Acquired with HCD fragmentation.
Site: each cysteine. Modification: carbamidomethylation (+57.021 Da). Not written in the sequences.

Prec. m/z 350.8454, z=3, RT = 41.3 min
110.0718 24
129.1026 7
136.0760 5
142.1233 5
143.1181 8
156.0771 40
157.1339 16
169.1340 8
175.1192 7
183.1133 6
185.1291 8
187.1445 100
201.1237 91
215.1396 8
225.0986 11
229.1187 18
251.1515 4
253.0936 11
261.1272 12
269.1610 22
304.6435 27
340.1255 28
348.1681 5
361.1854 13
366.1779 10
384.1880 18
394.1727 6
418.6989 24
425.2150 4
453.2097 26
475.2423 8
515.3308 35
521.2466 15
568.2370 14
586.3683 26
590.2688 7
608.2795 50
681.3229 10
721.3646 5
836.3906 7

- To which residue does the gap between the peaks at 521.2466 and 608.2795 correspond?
  The separation is 87.0329, consistent with serine (S) at residue mass 87.0320.

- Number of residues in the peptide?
  9 amino acid residues.

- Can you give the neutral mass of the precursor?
  First m/z − 1.00728, then × 3: 1049.514 Da.

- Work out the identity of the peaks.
  156.0771  y1 +H
269.1610  y2 +L
384.1880  y3 +D
521.2466  y4 +H
261.1272  y4^2
608.2795  y5 +S
304.6435  y5^2
721.3646  y6 +I
361.1854  y6^2
836.3906  y7 +N[Deamidated]
418.6989  y7^2
475.2423  y8^2 +L
215.1396  b2 +TL
251.1515  y2-H2O
366.1779  y3-H2O
590.2688  y5-H2O
187.1445  a2
183.1133  internal IS-H2O
201.1237  internal IS
225.0986  internal SH
229.1187  internal LN[Deamidated]
253.0936  internal HD
340.1255  internal SHD
453.2097  internal N[Deamidated]ISH
110.0718  H immonium

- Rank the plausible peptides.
  * TLN[Deamidated]ISHDLH, probability 0.99

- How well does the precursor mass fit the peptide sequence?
  A theoretical m/z of 350.8453 puts the error at +0.2 ppm.

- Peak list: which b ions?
  b2.

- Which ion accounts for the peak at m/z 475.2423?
  The m/z 475.2423 peak is y8^2, meaning the last 8 residues (LNISHDLH), charge 2+.